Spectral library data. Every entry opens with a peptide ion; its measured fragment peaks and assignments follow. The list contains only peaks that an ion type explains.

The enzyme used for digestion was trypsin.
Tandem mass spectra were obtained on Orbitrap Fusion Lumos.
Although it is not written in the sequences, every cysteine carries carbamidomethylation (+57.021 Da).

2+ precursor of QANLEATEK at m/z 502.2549
101.071 17 a1
129.102 39 y1-H2O
130.086 22 y1-NH3
147.113 47 y1
172.108 27 a2
182.092 25 b2-H2O
183.076 30 b2-NH3
200.103 15 b2
258.144 30 y2-H2O
276.155 27 y2
296.134 15 b3-H2O
297.119 100 b3-NH3
377.203 45 y3
410.203 14 b4-NH3
430.229 17 y4-H2O
448.239 80 y4
538.258 26 b5-H2O
559.271 38 y5-H2O
577.281 97 y5
609.297 22 b6-H2O
690.365 43 y6
787.387 16 y7-NH3
804.409 68 y7
839.387 12 b8-H2O
875.447 24 y8
ID confidence: 99%

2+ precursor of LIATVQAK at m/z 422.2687
101.071 4 immonium Q
129.102 11 y1-H2O
147.113 7 y1
173.092 4 int(AT)
199.180 100 a2
200.102 5 int(QA)
201.123 4 y2-NH3
218.150 15 y2
227.175 17 b2
228.134 13 int(VQ)
299.171 3 int(VQA)
328.198 13 y3-H2O
329.180 24 y3-NH3
346.207 17 y3
400.218 11 int(ATVQ)
445.276 17 y4
546.324 19 y5
599.349 8 y6-H2O
600.337 5 y6-NH3
617.360 98 y6
730.445 13 y7
ID confidence: 99%

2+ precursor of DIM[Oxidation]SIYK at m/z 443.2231
129.102 8 y1-H2O
130.086 7 y1-NH3
136.076 7 immonium Y
147.113 11 y1
201.123 100 a2
217.064 3 int(M[Oxidation]S-H2O)
229.117 9 b2
235.074 8 int(M[Oxidation]S)
292.165 4 y2-H2O
310.176 28 y2
320.165 3 y5-H2O(2+)
348.158 13 a3
358.143 2 b3-H2O
376.155 4 b3
423.260 3 y3
445.176 3 b4-H2O
510.293 13 y4
593.328 24 y5-CH4SO
639.316 2 y5-H2O
657.325 24 y5
ID confidence: 99%

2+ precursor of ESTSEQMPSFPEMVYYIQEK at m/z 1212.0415
199.071 44 b2-H2O
217.081 36 b2
227.102 22 int(PE)
240.098 26 int(EQ-H2O)
258.108 46 int(EQ)
300.118 36 b3-H2O
327.131 35 int(YY)
345.140 46 int(SEQ)
358.144 57 int(PEM)
386.203 29 y3-H2O
387.148 28 b4-H2O
387.188 25 y3-NH3
404.212 38 y3
457.210 52 int(PEMV)
516.192 31 b5-H2O
517.297 48 y4
558.256 21 int(PSFPE)
620.273 41 int(PEMVY)
662.260 21 b6
680.360 67 y5
689.294 31 int(PSFPEM)
775.292 20 b7-H2O
783.336 55 int(PEMVYY)
843.423 87 y6
942.493 30 y7
1073.533 21 y8
1299.625 98 y10
1630.779 100 y13
ID confidence: 99%

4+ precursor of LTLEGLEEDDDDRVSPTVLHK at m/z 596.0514
102.055 28 immonium E
110.071 32 immonium H
129.102 29 y1-H2O
147.113 16 y1
187.144 46 a2
197.128 15 b2-H2O
215.139 51 b2
243.134 22 int(LE)
284.171 38 y2
300.155 23 int(LEG)
310.212 19 b3-H2O
397.255 19 y3
514.291 15 b5
694.424 35 y6
1151.653 25 y10
1266.678 26 y11
1381.707 36 y12
1479.699 15 y13-NH3
1496.728 100 y13
1608.750 25 y14-NH3
1625.770 91 y14
1736.800 42 y15-H2O
1754.818 88 y15
1924.916 61 y17
2053.973 31 y18
ID confidence: 99%